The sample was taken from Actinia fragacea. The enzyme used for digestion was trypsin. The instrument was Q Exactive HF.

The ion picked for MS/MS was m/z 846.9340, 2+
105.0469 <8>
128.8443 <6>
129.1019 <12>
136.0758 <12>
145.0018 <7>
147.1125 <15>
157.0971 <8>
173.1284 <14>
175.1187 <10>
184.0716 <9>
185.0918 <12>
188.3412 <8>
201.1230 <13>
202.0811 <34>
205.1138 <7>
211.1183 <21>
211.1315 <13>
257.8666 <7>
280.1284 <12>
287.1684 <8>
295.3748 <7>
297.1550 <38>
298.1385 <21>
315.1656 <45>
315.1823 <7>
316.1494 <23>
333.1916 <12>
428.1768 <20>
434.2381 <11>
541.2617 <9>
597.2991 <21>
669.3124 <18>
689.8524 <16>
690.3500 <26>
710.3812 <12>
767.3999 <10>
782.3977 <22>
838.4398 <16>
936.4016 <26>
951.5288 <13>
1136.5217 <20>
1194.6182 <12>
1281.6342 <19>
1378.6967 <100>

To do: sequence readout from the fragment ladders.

The neutral mass calculated from the precursor m/z 846.9340 and charge 2+ is 1691.853 Da.

y ions, from the C-terminus, starting at water plus a proton (19.018):
y1 147.1125: +128.0947 = K
y2 333.1916: +186.0791 = W
y3 434.2381: +101.0465 = T
y4 597.2991: +163.0610 = Y
y5 710.3812: +113.0821 = L/I
y6 838.4398: +128.0586 = Q
y7 951.5288: +113.0890 = L/I
y9 1194.6182: +243.0894 = a gap that could be D + Q, or E + N, or G + W
y10 1281.6342: +87.0160 = S
y11 1378.6967: +97.0625 = P
Beyond the last y ion, up to the whole peptide (MH+): 314.16 = a gap that could be K + W

The b ladder begins at 1.007 (a proton) and is read from the N-terminus:
b2 202.0811: +201.0738 = a gap that could be N + S
b3 315.1656: +113.0845 = L/I

From these steps alone: [201.0738 Da]LPS[243.0894 Da]LQLYTWK. L = Leu or Ile.

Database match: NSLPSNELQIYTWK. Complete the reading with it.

201.0738: NS, 201.075 by calculation
243.0894: NE, 243.086 by calculation
The peptide's calculated mass is 1691.852 Da.

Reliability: secure
Identified fragments:
m/z 129.1019: y(1)-H2O
m/z 136.0758: imm(Y)
m/z 147.1125: y(1)
m/z 157.0971: internal PS-CO
m/z 173.1284: internal SL-CO
m/z 184.0716: b(2)-H2O
m/z 185.0918: internal PS
m/z 201.1230: internal SL
m/z 202.0811: b(2)
m/z 287.1684: a(3)
m/z 297.1550: b(3)-H2O
m/z 298.1385: b(3)-NH3
m/z 315.1656: b(3)
m/z 315.1823: y(2)-H2O
m/z 333.1916: y(2)
m/z 428.1768: internal PSNE
m/z 434.2381: y(3)
m/z 541.2617: internal PSNEL
m/z 597.2991: y(4)
m/z 689.8524: y(11)^2
m/z 690.3500: y(11)^2 M+1
m/z 710.3812: y(5)
m/z 838.4398: y(6)
m/z 951.5288: y(7)
m/z 1194.6182: y(9)
m/z 1281.6342: y(10)
m/z 1378.6967: y(11)